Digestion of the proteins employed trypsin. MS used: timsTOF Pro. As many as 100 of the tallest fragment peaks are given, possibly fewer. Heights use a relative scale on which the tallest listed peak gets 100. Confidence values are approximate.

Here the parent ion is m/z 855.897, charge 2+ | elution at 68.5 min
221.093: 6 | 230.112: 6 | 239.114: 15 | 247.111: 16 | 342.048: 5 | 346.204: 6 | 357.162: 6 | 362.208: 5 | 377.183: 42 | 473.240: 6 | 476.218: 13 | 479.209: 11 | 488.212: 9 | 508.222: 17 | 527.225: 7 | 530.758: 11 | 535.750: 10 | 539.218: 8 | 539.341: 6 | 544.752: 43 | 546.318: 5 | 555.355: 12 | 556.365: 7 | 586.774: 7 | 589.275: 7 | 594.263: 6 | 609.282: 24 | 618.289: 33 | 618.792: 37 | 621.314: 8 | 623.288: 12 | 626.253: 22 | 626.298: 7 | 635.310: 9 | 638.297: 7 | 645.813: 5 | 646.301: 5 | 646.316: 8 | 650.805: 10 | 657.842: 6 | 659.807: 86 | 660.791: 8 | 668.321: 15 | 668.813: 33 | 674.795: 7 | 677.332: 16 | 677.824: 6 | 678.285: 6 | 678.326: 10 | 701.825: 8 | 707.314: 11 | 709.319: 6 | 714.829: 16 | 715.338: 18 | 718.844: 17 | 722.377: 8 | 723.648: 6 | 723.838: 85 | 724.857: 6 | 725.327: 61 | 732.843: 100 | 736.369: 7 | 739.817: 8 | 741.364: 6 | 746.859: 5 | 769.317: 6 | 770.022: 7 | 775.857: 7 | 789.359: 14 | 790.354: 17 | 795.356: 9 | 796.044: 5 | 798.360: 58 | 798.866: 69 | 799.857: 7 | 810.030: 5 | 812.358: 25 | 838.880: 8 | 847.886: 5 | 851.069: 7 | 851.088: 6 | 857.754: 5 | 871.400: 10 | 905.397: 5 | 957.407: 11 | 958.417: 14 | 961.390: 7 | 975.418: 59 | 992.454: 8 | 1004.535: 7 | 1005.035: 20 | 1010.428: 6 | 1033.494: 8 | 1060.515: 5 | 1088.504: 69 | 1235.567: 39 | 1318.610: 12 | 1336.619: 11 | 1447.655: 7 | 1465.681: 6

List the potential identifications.
THNGESVSYLFTQMP (very high)

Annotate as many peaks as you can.
int. TQ (230.112), b2 (239.114), y2 (247.111), y3-H2O (357.162), int. LFT (362.208), int. FTQ (377.183), y4 (476.218), b9-H2O^2 (479.209), b9^2 (488.212), int. FTQM (508.222), b10-H2O^2 (535.750), b5 (539.218), b10^2 (544.752), b11-H2O^2 (609.282), b11^2 (618.289), b11^2 13C (618.792), y5 (623.288), b6 (626.253), b12-H2O^2 (659.807), b12^2 (668.813), b7-H2O (707.314), b13-H2O^2 (723.838), b7 (725.327), b13^2 (732.843), y6 (736.369), b14-H2O^2 (789.359), b14^2 (798.360), b14^2 13C (798.866), b8 (812.358), b9-H2O (957.407), b9 (975.418), b10 (1088.504), b11 (1235.567), b12-H2O (1318.610), b12 (1336.619), b13-NH3 (1447.655)

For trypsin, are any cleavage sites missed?
The peptide contains none.